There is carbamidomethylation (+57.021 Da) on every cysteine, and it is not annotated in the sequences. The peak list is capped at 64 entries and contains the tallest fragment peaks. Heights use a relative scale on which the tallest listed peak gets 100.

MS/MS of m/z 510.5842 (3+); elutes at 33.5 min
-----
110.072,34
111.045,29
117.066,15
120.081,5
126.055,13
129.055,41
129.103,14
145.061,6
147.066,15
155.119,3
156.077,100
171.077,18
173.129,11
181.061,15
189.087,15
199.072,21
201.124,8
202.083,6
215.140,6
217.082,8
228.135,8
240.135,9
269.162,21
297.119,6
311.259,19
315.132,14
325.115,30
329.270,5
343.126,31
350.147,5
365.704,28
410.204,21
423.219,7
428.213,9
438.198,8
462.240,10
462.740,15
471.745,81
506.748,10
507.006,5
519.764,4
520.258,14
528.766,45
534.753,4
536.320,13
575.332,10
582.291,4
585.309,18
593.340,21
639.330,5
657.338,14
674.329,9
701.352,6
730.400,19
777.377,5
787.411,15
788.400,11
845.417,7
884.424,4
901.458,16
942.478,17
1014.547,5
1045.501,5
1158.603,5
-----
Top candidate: ESGSLNPDHGPAVIH, probability 99%
Precursor mass error: +2.4 ppm; Matched intensity: 58%; Backbone bonds with an ion: 10 of 14; Protein's organism: Homo sapiens
Peak assignments:
- Imm-H, 110.072
- int. SG-CO, 117.066
- int. SG, 145.061
- y1, 156.077
- int. SL-CO, 173.129
- a2, 189.087
- b2-H2O, 199.072
- int. SL, 201.124
- b2, 217.082
- int. LN, 228.135
- y2, 269.162
- b4-H2O, 343.126
- int. PDH, 350.147
- y7++, 365.704
- y8++, 423.219
- y9-H2O++, 462.740
- y9++, 471.745
- y10-H2O++, 519.764
- y10-NH3++, 520.258
- y10++, 528.766
- y5, 536.320
- y11++, 585.309
- y6, 593.340
- y13++, 657.338
- y7, 730.400
- y9, 942.478

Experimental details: Species of origin: Homo sapiens. Method used for fragmentation: HCD.